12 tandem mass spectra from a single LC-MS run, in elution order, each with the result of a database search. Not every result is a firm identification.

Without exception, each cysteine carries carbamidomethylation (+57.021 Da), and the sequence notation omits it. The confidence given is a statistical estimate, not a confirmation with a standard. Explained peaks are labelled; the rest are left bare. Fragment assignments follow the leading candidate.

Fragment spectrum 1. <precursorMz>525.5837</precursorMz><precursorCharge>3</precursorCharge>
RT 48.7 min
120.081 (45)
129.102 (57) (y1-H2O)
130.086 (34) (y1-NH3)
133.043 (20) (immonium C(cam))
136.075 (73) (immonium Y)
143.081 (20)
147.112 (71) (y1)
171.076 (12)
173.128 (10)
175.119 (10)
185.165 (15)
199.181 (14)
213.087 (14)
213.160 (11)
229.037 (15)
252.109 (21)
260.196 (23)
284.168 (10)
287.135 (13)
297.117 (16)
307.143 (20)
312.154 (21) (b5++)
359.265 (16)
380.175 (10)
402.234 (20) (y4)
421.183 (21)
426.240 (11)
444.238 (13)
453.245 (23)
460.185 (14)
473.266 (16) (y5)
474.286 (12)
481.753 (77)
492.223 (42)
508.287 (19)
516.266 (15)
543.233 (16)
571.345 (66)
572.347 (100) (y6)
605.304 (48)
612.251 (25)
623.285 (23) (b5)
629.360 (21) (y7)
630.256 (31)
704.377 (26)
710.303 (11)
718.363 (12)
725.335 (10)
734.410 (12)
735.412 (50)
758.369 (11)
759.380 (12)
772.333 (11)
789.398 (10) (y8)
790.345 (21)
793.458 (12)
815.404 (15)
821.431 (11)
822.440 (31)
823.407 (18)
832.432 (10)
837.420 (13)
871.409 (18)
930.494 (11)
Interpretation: WHEGLYCGVAPSAK (99%)
Bond coverage: 7 of 13
Protein match: Oxysterol-binding protein-related protein 6 (OSBPL6, Q9BZF3)
Protein's organism: Homo sapiens
Likely also present: NHQYSLQVLANCK, 3+, precursor 525.59. Ions: b2 252.109, y2 307.143, y3 421.183, y4 492.223, b4 543.233, y5 605.304, y6 704.377, y7 832.432, b7 871.409

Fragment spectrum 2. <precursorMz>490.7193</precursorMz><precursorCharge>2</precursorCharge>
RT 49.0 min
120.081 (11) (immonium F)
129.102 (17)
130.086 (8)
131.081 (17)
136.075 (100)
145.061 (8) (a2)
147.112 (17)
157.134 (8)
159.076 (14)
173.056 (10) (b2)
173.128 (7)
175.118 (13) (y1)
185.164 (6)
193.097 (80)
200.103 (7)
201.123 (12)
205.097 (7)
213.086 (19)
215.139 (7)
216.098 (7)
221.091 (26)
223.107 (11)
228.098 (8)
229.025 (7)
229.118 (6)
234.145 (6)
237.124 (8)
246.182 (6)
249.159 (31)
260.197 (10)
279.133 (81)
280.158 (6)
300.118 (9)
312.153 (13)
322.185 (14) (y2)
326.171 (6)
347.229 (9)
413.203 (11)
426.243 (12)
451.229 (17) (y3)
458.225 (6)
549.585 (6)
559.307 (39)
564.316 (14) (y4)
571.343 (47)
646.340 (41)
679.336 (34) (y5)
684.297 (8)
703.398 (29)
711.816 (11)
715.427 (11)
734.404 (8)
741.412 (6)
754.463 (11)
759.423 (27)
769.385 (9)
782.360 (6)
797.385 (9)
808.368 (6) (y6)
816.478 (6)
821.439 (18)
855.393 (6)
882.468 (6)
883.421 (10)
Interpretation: DGEDIEFR (90%)
Bond coverage: 6 of 7
Protein match: Sine oculis-binding protein homolog (SOBP, A7XYQ1)
Protein's organism: Homo sapiens
Likely also present: GYLSPDLSK, 2+, precursor 490.26. Ions: y1 147.112, b2 221.091, y2 234.145, y3 347.229, y5 559.307, y6 646.340, y7 759.423

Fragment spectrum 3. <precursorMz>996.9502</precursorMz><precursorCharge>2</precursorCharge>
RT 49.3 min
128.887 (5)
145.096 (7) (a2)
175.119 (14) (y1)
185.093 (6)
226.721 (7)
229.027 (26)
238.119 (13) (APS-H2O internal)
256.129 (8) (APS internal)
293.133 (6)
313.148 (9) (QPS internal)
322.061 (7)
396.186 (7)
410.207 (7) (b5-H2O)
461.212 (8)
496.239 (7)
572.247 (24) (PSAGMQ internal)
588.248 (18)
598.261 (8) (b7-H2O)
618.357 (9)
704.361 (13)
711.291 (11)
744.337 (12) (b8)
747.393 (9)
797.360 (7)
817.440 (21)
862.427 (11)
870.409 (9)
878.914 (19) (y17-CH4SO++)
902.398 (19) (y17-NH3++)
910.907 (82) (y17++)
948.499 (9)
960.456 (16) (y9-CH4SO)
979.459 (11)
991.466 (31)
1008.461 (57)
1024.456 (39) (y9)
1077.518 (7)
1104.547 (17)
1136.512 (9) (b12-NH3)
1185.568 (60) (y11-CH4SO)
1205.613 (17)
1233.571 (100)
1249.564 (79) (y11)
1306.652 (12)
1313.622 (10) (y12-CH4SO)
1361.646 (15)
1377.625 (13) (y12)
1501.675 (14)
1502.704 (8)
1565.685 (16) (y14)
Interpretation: TAPSAGMQPQPSLCSSAM[Oxidation]R (45%) or TAPSAGM[Oxidation]QPQPSLCSSAMR (40%)
The peaks do not settle the modification site.
Protein match: Calcium/calmodulin-dependent protein kinase type II subunit gamma (CAMK2G, Q13555)
Protein's organism: Homo sapiens

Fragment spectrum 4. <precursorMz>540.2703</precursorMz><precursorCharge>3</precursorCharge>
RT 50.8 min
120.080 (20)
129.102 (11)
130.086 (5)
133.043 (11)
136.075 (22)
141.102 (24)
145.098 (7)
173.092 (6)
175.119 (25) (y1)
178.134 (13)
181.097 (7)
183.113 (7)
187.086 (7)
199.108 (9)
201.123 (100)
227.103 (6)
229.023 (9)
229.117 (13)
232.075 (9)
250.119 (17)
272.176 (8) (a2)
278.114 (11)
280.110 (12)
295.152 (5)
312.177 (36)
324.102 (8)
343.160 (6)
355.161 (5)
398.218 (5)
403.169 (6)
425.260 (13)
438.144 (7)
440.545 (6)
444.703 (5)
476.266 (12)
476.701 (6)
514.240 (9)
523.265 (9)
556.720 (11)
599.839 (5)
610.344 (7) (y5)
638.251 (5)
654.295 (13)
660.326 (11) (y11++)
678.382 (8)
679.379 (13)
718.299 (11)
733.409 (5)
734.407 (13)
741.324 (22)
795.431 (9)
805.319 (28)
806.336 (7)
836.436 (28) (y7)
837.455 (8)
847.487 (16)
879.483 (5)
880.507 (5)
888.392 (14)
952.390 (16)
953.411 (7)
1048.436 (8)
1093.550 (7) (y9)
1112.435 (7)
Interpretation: LWPEQEPEHQLGR (90%)
Bond coverage: 5 of 12
Protein match: Kinase non-catalytic C-lobe domain-containing protein 1 (KNDC1, Q76NI1)
Protein's organism: Homo sapiens

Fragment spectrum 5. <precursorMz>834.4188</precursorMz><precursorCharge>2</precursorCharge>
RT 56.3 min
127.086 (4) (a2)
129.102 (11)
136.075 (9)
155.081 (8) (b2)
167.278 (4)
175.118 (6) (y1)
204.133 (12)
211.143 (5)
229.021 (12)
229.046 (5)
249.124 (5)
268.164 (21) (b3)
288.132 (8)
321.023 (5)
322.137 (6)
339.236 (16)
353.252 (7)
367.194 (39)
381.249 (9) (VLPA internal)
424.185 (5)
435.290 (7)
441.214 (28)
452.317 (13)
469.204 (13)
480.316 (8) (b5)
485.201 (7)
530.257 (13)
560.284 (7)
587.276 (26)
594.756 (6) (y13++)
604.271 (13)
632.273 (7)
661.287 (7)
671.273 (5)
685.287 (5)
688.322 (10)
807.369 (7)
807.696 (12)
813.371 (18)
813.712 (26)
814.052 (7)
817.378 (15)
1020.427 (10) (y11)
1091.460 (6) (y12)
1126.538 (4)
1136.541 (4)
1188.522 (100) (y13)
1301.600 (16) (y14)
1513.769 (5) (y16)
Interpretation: GPLVLPAGGGAQDESGSR (90%)
Bond coverage: 7 of 17
Protein match: PWWP domain-containing DNA repair factor 3A (PWWP3A, Q2TAK8)
Protein's organism: Homo sapiens

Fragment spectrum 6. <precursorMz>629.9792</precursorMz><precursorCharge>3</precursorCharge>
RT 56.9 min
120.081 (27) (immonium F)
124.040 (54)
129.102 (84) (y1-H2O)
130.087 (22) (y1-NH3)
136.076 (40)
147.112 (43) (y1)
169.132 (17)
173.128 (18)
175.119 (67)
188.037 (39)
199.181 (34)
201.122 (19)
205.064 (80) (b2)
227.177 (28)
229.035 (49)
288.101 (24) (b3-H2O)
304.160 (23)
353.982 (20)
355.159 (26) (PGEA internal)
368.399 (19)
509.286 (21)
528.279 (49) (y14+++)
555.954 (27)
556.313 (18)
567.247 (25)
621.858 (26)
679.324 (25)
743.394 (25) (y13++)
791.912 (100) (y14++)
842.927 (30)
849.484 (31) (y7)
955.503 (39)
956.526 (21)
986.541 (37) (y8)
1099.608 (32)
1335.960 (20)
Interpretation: GM[Oxidation]TPGEAEIHFLENAKK (90%)
Bond coverage: 6 of 16
Protein match: Band 4.1-like protein 1 (EPB41L1, Q9H4G0)
Protein's organism: Homo sapiens

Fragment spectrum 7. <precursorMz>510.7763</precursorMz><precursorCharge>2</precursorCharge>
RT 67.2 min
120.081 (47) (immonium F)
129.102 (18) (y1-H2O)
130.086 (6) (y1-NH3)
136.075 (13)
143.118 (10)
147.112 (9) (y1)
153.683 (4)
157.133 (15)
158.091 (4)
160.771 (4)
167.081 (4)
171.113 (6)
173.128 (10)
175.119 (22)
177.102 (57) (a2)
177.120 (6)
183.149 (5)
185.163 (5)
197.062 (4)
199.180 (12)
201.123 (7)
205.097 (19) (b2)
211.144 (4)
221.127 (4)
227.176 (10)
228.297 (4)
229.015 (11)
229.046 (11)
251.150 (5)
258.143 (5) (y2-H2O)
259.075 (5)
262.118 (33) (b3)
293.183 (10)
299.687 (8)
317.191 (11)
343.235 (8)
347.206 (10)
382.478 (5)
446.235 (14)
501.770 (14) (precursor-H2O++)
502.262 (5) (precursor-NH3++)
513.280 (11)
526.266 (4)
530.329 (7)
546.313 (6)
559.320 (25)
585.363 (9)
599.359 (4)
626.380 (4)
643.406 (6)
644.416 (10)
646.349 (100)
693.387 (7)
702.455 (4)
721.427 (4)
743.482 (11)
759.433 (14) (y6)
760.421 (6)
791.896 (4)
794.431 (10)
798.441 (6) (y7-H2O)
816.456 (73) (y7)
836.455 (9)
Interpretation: FGGDRVIEK (95%)
Bond coverage: 3 of 8
Protein match: Acetyl-CoA carboxylase 2 (ACACB, O00763)
Protein's organism: Homo sapiens

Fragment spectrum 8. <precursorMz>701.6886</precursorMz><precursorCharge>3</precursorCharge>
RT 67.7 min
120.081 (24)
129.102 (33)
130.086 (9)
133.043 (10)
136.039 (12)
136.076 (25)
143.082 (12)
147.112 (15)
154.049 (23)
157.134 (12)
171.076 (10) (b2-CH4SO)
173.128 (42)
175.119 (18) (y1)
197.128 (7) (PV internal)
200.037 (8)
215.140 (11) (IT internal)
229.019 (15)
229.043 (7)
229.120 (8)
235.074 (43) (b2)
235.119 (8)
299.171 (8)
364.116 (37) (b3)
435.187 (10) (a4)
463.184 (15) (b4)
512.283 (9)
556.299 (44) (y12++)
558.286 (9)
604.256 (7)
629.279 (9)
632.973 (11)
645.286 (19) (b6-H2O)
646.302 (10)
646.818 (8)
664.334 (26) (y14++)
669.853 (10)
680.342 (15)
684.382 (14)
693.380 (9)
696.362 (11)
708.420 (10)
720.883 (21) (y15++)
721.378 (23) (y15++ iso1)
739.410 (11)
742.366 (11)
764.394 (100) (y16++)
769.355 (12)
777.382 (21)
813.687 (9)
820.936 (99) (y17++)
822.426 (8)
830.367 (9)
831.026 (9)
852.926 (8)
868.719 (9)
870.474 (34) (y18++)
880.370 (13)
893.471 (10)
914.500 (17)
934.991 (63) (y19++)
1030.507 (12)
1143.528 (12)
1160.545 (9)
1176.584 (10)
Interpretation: SM[Oxidation]EVLSITDAGGGGSPVPTRR (90%)
Bond coverage: 8 of 20
Protein match: Serine/threonine-protein kinase BRSK1 (BRSK1, Q8TDC3)
Protein's organism: Homo sapiens

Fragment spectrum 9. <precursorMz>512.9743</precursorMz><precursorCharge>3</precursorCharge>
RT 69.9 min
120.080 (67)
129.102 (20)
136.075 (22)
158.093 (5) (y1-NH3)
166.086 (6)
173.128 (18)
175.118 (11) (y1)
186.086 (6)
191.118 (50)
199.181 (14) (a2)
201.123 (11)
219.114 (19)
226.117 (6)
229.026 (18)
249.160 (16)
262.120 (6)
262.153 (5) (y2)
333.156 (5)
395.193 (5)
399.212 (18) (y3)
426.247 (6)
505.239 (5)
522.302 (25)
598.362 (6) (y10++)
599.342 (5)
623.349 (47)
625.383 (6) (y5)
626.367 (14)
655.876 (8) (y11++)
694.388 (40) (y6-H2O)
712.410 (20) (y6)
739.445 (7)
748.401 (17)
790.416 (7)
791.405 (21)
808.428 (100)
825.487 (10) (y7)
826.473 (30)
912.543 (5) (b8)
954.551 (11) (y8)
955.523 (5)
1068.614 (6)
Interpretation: ILDKLELSLIHSR (99%)
Bond coverage: 9 of 12
Protein match: Chromodomain-helicase-DNA-binding protein 5 (CHD5, Q8TDI0)
Protein's organism: Homo sapiens
Likely also present: AFNATSFLR, 2+, precursor 513.77. Ions: b2 219.114, b3 333.156, b5 505.239, y4 522.302, y5 623.349, y7 808.428

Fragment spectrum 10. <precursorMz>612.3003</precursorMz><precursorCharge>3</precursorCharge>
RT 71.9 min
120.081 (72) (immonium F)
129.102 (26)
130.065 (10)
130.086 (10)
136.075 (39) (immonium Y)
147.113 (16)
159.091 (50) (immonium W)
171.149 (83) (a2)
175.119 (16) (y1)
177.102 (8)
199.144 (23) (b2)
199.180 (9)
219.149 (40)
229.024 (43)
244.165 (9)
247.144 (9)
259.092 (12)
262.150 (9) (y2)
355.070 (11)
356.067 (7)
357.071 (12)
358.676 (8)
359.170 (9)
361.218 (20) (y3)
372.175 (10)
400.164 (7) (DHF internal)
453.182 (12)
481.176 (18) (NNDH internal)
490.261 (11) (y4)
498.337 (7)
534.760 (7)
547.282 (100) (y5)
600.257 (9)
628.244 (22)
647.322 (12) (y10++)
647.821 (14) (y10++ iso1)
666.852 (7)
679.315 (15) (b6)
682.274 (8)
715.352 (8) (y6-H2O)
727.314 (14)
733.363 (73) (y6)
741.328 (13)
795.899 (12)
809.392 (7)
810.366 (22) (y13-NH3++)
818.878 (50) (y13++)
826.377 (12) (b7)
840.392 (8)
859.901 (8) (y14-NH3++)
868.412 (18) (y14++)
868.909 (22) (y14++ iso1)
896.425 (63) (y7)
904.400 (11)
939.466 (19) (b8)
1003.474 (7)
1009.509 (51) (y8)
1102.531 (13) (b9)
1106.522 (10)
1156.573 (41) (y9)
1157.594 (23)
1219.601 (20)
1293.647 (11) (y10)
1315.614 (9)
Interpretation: VVNNDHFLYWGEVSR (99%)
Bond coverage: 12 of 14
Protein match: Rho GTPase-activating protein 35 (ARHGAP35, Q9NRY4)
Protein's organism: Homo sapiens

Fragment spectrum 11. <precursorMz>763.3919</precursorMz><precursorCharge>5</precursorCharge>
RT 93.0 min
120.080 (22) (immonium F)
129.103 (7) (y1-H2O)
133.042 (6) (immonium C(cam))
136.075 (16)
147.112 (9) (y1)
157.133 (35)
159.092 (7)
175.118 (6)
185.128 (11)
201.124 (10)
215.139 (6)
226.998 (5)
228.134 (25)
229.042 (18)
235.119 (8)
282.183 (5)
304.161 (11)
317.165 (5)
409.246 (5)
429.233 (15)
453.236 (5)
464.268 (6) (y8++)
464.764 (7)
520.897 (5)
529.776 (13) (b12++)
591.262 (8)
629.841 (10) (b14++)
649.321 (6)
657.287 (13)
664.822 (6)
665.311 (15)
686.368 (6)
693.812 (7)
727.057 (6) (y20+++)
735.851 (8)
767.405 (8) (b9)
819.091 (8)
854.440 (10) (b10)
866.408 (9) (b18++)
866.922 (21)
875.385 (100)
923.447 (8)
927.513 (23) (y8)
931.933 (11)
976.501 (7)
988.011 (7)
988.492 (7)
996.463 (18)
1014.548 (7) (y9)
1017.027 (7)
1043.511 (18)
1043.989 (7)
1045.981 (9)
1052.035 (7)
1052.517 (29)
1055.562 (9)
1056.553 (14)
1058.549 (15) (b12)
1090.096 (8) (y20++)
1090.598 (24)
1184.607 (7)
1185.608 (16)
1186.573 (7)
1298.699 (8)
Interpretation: SGGARPGALSFGVTTCDPGTLRPADLPFSPEALVDRK (90%)
Bond coverage: 9 of 36
Protein match: E3 ubiquitin-protein ligase NEURL1 (NEURL1, O76050)
Protein's organism: Homo sapiens

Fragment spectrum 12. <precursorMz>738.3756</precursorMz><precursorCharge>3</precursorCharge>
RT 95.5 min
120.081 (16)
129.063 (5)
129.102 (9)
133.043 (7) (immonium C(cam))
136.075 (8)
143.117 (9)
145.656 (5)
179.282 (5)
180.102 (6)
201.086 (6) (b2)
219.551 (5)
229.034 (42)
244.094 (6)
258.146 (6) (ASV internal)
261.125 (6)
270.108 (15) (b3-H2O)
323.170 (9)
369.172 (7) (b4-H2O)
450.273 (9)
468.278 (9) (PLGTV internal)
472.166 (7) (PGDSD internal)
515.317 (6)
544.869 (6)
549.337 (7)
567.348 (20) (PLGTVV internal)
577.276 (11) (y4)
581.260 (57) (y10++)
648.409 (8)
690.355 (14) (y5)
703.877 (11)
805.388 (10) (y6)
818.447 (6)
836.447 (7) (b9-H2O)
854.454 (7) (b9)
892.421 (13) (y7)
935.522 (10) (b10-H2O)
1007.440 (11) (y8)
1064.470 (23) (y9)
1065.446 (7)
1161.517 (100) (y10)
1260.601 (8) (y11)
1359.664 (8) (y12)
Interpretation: EASVPLGTVVVPGDSDLELCR (99%)
Bond coverage: 10 of 20
Protein match: Diacylglycerol kinase zeta (DGKZ, Q13574)
Protein's organism: Homo sapiens

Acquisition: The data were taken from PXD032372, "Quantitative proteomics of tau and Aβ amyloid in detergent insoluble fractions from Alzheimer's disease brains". Source species: Homo sapiens. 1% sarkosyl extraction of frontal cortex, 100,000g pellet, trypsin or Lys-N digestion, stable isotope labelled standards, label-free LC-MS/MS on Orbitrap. Experimental condition: material: frontal cortex; clinical group: Alzheimer's disease. Proteolysis: trypsin. MS2 spectra: HCD, acquired on Orbitrap Eclipse.